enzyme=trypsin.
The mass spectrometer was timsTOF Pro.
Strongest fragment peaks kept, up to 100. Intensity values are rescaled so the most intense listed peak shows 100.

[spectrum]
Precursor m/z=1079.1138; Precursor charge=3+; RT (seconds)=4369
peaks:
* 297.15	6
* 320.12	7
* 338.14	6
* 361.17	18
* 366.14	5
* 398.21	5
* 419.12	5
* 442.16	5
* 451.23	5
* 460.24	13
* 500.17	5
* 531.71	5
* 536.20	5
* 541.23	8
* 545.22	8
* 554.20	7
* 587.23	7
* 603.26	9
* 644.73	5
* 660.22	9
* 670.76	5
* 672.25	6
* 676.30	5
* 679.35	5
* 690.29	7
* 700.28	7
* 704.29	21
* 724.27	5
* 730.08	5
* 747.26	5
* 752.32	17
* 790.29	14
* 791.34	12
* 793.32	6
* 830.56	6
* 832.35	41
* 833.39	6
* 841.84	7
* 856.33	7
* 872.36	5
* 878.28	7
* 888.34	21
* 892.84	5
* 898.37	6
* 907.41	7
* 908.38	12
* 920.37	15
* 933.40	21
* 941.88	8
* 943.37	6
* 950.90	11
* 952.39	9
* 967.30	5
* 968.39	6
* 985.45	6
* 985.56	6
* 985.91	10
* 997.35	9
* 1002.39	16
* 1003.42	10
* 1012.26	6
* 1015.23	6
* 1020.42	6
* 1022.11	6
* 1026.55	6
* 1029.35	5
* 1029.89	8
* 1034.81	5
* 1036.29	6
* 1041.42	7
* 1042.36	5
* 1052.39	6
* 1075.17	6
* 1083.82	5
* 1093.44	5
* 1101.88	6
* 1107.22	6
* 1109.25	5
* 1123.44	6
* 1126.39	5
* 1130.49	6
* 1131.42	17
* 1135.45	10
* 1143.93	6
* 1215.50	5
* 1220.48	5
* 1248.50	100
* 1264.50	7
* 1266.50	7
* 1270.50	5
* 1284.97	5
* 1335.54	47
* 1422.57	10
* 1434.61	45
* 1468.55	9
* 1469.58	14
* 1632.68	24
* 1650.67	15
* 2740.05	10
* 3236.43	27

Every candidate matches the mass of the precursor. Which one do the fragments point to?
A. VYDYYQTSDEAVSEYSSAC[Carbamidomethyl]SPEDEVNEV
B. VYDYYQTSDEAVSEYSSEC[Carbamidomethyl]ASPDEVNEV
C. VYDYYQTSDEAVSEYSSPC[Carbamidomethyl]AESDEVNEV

C fits best. Matched b and y ion counts: 14 for A, 14 for B and 16 for C.

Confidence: probable
Fragment assignments: 1248.50 is y11; 1335.54 is b11; 1434.61 is b12; 832.35 is b6; 1632.68 is b14-H2O; 933.40 is b7; 704.29 is b5; 361.17 is y3; 1650.67 is b14; 920.37 is y8; 460.24 is y4; 791.34 is y7; 1135.45 is b9; 1422.57 is y13; 541.23 is b4; 1264.50 is b10; 1020.42 is b8; 442.16 is internal-YDY; 676.30 is a5